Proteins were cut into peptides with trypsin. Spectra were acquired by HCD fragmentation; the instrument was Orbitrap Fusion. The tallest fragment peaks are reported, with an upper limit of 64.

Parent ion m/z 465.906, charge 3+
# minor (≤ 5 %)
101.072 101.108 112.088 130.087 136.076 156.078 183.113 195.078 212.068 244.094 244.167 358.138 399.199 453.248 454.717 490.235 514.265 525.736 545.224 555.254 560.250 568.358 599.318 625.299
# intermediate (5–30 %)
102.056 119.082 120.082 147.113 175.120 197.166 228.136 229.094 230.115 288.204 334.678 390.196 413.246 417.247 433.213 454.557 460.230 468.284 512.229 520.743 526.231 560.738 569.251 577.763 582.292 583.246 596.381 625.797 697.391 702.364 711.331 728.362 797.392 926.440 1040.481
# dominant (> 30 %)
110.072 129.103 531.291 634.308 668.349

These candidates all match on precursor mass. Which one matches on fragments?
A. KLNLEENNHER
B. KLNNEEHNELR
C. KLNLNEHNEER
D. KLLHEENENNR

B, peptide KLNNEEHNELR. b and y ions matched: 6 for A, 17 for B, 5 for C and 3 for D.

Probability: 0.99
Annotation: 531.291: y(4) | 110.072: immonium H | 668.349: y(5) | 634.308: y(10)++ | 460.230: prec-NH3+++ | 288.204: y(2) | 577.763: y(9)++ | 175.120: y(1) | 569.251: y(9)-NH3++ | 797.392: y(6) | 520.743: y(8)++ | 334.678: y(5)++ | 417.247: y(3) | 926.440: y(7) | 102.056: immonium E | 625.797: y(10)-NH3++ | 1040.481: y(8) | 728.362: b(6) | 390.196: y(6)-H2O++ | 228.136: internal-LN | 582.292: b(5)-NH3 | 711.331: b(6)-NH3 | 229.094: internal-NN | 433.213: b(7)++ | 512.229: y(8)-NH3++ | 358.138: internal-NNE | 101.108: a(1) | 625.299: y(10)-H2O++ | 453.248: b(4)-NH3 | 514.265: y(4)-NH3 | 244.094: internal-NE | 454.717: y(7)-H2O++ | 399.199: y(6)++ | 112.088: immonium R-NH3 | 490.235: b(8)++ | 599.318: b(5)